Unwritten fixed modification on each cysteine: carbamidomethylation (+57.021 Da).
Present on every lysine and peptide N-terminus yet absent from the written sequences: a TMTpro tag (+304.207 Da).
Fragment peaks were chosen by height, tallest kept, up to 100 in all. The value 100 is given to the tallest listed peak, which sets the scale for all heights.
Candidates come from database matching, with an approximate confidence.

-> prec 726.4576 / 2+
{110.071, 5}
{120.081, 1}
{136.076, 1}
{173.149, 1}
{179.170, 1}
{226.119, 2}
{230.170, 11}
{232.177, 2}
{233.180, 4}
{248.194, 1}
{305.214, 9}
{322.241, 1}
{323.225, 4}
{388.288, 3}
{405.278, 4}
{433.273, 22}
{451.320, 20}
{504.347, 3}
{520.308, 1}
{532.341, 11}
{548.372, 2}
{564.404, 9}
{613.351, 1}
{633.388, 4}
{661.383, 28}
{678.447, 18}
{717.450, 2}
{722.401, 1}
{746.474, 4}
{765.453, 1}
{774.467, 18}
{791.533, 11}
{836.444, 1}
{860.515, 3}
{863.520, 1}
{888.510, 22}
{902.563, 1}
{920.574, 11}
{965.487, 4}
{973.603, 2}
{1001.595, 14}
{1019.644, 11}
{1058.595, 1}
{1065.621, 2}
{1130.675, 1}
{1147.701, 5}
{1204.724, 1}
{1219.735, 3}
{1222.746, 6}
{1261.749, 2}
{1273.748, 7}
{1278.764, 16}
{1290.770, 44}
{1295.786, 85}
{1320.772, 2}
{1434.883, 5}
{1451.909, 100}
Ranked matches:
1) QVEINLK [0.99]
Formula: C53[13C]14H116N12[15N]4O18 | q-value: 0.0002
Fragment assignments: 305.214 [intact tag]; 405.278 [a1]; 433.273 [b1]; 451.320 [y1]; 504.347 [a2]; 532.341 [b2]; 564.404 [y2]; 633.388 [a3]; 661.383 [b3]; 678.447 [y3]; 717.450 [precursor-H2O^2]; 746.474 [a4]; 774.467 [b4]; 791.533 [y4]; 860.515 [a5]; 888.510 [b5]; 902.563 [y5-H2O]; 920.574 [y5]; 973.603 [a6]; 1001.595 [b6]; 1019.644 [y6]; 1451.909 [precursor]

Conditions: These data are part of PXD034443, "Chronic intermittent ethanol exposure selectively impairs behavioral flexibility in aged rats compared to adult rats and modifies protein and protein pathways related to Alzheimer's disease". Sample source (organism): Rattus norvegicus. Recorded for this sample: material: hippocampus; time: young adult (8 weeks old at start); tmt mix: ethanol gavage and water gavage rats; fraction: 7. Cleavage enzyme: trypsin. MS/MS acquired on Q Exactive HF.